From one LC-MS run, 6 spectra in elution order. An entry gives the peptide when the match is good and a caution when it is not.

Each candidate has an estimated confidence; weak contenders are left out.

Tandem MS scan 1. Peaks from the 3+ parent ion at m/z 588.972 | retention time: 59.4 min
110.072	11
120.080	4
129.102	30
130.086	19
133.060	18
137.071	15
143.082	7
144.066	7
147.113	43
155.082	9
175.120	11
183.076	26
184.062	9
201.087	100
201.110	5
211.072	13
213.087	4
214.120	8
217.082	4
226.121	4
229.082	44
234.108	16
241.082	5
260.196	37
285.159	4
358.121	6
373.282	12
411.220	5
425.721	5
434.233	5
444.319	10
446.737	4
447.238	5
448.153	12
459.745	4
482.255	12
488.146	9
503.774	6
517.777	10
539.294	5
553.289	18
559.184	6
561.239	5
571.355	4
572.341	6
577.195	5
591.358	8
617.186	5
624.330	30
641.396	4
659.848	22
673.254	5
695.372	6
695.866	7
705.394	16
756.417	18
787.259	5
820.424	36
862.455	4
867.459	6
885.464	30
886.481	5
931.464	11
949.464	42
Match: DKLAQQHAAAAAAAAAATN (high)
Assignments: 110.072 immonium H, 133.060 y1, 217.082 y2-17, 226.121 b2-18, 234.108 y2, 411.220 b7^2+, 446.737 b8^2+, 447.238 b8^2+ iso1, 482.255 b9^2+, 517.777 b10^2+, 553.289 b11^2+, 624.330 b13^2+, 659.848 b14^2+, 695.372 b15^2+

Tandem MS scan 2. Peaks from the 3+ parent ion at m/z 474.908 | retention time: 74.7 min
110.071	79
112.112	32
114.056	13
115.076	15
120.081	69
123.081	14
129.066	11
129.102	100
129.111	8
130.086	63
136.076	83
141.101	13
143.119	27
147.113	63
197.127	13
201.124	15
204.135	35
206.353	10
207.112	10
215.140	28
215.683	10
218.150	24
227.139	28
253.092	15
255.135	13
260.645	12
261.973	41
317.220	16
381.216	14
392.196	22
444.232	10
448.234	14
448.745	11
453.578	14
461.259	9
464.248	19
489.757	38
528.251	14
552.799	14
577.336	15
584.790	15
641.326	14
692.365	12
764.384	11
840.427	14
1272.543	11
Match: (+26.02)-LDHKFDLM(+15.99)YAK (fairly high)
Assignments: 110.071 immonium H, 112.112 a1, 120.081 immonium F, 129.102 y1-18, 130.086 y1-17, 136.076 immonium Y, 147.113 y1, 201.124 y2-17, 218.150 y2, 227.139 a2, 253.092 int DH, 255.135 b2, 260.645 b4^2+, 381.216 y3, 392.196 b3, 448.234 b7^2+, 453.578 precursor-64^3+, 464.248 y4-64, 528.251 y4, 552.799 y9-64^2+, 577.336 y5-64, 584.790 y9^2+, 641.326 y5, 692.365 y6-64, 764.384 b6-18

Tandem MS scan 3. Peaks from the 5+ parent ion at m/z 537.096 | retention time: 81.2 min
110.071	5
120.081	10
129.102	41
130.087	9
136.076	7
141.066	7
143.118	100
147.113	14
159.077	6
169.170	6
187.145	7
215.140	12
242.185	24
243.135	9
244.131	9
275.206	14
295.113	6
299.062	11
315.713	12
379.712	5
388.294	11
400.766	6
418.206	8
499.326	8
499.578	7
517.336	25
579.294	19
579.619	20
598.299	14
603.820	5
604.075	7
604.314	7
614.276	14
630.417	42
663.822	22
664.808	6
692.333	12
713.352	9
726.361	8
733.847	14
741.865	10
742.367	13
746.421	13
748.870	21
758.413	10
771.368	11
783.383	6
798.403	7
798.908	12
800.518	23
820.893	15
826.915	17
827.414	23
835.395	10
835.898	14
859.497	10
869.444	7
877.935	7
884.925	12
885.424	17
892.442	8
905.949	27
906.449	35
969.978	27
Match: (+57.02)-IVSRPEELREDDVGTGAGLLEIKK (very low)
Assignments: 129.102 y1-18, 130.087 y1-17, 141.066 int GT-18, 143.118 a1, 147.113 y1, 159.077 int GT, 215.140 int EL-28, 242.185 a2, 243.135 int EL, 275.206 y2, 315.713 y5^2+, 388.294 y3, 400.766 y7^2+, 499.326 y4-18, 499.578 b12^3+, 517.336 y4, 630.417 y5, 748.870 b12^2+, 798.403 b13^2+, 798.908 b13^2+ iso1, 800.518 y7, 826.915 b14^2+, 827.414 b14^2+ iso1, 905.949 b16^2+, 906.449 b16^2+ iso1, 969.978 b18^2+

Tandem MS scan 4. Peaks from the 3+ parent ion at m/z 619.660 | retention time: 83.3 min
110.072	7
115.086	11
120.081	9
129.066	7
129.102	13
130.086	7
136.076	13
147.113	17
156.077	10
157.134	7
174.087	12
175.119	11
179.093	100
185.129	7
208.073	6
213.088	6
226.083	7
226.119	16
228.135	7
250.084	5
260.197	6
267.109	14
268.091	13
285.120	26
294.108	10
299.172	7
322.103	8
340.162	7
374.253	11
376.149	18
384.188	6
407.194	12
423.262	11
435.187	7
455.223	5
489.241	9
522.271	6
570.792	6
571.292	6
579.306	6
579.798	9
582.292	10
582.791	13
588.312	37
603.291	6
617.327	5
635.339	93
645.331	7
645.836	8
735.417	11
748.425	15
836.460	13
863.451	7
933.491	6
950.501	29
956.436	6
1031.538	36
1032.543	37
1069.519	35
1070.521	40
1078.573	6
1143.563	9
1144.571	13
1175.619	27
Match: (+42.01)-NQVALNPQNTVFDAKR (medium)
Assignments: 120.081 immonium F, 129.066 a1, 175.119 y1, 267.109 b2-18, 268.091 b2-17, 285.120 b2, 299.172 int QVA, 340.162 int NPQ, 374.253 y3, 384.188 b3, 455.223 b4, 579.306 y10-18^2+, 579.798 y10-17^2+, 588.312 y10^2+, 645.331 y11^2+, 645.836 y11^2+ iso1, 735.417 y6, 836.460 y7, 933.491 y8-17, 950.501 y8, 1078.573 y9, 1175.619 y10

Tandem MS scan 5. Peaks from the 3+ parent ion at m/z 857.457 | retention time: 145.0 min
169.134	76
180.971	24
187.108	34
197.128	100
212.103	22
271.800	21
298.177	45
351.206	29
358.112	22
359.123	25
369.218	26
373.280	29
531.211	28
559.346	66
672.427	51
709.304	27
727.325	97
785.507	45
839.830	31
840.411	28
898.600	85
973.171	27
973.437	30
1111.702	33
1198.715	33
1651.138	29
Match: (+26.02)-VATAQDDITGDGTTSNVLIIGELLK (low)
Assignments: 169.134 a2, 197.128 b2, 298.177 b3, 351.206 b4-18, 359.123 int QDD, 369.218 b4, 373.280 y3, 559.346 y5, 672.427 y6, 709.304 b7-18, 727.325 b7, 785.507 y7, 840.411 b8, 898.600 y8, 1111.702 y10

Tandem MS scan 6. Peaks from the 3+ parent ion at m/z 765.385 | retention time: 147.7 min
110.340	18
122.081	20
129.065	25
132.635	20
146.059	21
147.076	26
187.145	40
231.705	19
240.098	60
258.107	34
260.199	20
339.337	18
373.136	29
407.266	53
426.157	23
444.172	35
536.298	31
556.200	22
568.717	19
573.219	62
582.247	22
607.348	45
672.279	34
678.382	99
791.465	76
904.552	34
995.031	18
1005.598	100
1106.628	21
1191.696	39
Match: (+42.01)-SQDAEVGDGTTSVTLLAAEFLK (fairly high)
Assignments: 240.098 b2-18, 258.107 b2, 260.199 y2, 373.136 b3, 407.266 y3, 426.157 b4-18, 444.172 b4, 573.219 b5, 607.348 y5, 672.279 b6, 678.382 y6, 791.465 y7, 904.552 y8, 1005.598 y9, 1191.696 y11

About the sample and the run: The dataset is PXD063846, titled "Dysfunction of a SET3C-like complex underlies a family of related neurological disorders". Sampled organism(s): Mus musculus. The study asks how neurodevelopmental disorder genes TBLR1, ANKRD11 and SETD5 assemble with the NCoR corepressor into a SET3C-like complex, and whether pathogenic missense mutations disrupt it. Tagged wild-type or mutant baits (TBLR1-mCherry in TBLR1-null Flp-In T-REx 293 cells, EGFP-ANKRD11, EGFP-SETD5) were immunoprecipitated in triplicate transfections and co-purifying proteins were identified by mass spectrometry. Sample details: strain: Flp-In T-REx 293; material: cells; genotype: TBLR1 knockout; treatment: bait: wild-type TBLR1-mCherry. The peptides come from proteins digested with trypsin. Fragmentation technique: HCD.